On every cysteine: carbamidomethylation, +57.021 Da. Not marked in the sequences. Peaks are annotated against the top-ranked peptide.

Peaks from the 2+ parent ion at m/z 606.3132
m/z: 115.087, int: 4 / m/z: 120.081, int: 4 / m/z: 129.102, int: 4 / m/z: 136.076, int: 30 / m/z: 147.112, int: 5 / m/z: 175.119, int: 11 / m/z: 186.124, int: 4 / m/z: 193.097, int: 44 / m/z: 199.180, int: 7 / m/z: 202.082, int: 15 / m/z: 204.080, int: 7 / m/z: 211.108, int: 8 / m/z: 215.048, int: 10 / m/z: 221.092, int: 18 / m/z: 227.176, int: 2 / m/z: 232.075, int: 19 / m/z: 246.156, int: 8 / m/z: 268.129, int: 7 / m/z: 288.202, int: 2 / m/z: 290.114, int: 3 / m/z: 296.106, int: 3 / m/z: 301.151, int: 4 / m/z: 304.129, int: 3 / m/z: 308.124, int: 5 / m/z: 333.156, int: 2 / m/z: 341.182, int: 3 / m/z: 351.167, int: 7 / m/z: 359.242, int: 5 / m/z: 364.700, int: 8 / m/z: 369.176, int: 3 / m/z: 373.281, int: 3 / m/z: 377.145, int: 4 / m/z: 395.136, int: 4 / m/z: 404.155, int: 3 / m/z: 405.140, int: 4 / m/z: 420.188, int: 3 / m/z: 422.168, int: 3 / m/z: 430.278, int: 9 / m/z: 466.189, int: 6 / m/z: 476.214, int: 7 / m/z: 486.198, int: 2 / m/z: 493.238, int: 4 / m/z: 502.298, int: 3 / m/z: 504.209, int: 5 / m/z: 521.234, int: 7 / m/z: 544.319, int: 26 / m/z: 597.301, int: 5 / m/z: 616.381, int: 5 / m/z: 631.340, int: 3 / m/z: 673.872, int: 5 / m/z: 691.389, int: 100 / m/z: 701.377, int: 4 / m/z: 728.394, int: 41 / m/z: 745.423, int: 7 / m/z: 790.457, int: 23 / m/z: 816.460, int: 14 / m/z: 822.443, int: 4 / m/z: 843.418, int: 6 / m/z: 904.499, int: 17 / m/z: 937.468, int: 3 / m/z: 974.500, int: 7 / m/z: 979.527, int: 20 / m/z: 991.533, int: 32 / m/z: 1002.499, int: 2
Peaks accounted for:
m/z 120.081: imm F
m/z 136.076: imm Y
m/z 175.119: y1
m/z 193.097: a2
m/z 202.082: internal SN
m/z 221.092: b2
m/z 246.156: y2
m/z 290.114: b3-H2O
m/z 301.151: internal SNV
m/z 308.124: b3
m/z 333.156: internal FNA
m/z 359.242: y3
m/z 404.155: b4-H2O
m/z 405.140: b4-NH3
m/z 422.168: b4
m/z 430.278: y4
m/z 493.238: a5
m/z 504.209: b5-NH3
m/z 521.234: b5
m/z 544.319: y5
m/z 597.301: p-H2O(2+)
m/z 691.389: y6
m/z 790.457: y7
m/z 904.499: y8
m/z 974.500: y9-NH3
m/z 991.533: y9
Candidate: GYSNVFNALAR
Confidence in the match: confident
Modifications: none
Elemental formula: C54H82N16O16
Calculated mass: 1210.6095 Da
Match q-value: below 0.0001
Measured neutral mass: 1210.612 Da
Residues whose order the peaks leave open: G1-Y2
Probably co-isolated: ACYAEGWLIK [z=2] - y1 147.112, b2 232.075, y3 373.281, b3 395.136, y5 616.381, y6 745.423, y7 816.460, y8 979.527

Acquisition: The sample material stems from Scophthalmus maximus. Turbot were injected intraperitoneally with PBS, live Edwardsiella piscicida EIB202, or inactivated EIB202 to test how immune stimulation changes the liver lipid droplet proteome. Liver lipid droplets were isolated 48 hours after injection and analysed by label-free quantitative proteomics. The sample: material: liver lipid droplets; time: 48 hours post-injection; treatment: PBS injection (control). Digestion: trypsin. Instrument: Q Exactive HF (fragmentation by HCD).